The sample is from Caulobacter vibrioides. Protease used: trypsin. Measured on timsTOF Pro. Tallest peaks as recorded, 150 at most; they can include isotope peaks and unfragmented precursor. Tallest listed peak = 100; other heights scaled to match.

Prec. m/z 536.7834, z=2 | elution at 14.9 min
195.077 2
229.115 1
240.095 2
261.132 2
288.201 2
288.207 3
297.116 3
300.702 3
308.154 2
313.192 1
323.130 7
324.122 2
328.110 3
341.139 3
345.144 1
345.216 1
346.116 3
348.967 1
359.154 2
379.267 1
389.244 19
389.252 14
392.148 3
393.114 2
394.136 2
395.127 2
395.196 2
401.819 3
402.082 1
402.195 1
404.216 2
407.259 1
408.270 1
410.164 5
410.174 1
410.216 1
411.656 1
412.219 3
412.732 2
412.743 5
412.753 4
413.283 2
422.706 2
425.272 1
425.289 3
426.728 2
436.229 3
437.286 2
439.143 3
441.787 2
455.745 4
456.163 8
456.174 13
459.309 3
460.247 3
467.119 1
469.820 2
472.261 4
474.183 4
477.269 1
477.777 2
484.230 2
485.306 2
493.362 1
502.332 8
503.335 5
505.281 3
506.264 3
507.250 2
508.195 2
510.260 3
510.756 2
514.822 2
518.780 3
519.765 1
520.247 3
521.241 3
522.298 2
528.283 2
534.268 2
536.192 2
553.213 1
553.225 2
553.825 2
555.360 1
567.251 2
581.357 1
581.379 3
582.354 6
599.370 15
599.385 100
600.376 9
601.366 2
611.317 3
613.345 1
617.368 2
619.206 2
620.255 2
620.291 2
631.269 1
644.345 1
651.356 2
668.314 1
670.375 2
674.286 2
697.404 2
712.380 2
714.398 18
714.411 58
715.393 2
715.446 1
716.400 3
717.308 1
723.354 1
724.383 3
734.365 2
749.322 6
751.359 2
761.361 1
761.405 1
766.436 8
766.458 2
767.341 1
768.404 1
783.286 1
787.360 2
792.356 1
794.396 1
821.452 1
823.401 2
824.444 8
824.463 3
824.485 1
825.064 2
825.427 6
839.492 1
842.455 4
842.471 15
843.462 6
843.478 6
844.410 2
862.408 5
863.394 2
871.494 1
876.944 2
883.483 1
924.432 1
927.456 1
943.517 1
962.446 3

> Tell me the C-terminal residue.
Arginine, i.e. R.

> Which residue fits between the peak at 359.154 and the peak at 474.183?
The gap is 115.029, which matches aspartate (D), residue mass 115.027.

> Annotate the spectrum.
y2 +IR = 288.201, y3 +T = 389.252, y4 +L = 502.332, y5 +P = 599.385, y6 +D = 714.411, y7 +Q = 842.471, y8 +T = 943.517, y8++ = 472.261, b3 +ETQ = 359.154, b4 +D = 474.183, y4-NH3 = 485.306, y5-H2O = 581.379, y5-NH3 = 582.354, y7-H2O = 824.463, y7-H2O++ = 412.732, b4-H2O = 456.174, b5-H2O = 553.225, int. PLTI = 425.272, y4 M+1 = 503.335, y7 M+1 = 843.478

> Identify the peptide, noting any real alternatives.
ETQDPLTIR, probability 0.99

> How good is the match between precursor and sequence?
Theoretical m/z 536.7853; mass error -3.5 ppm.

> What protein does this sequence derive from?
Aspartate--tRNA(Asp/Asn) ligase (aspS, Q9A734), residues 482 to 490.

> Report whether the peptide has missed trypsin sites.
No missed sites.

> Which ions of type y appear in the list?
y2, y3, y4, y5, y6, y7 and y8.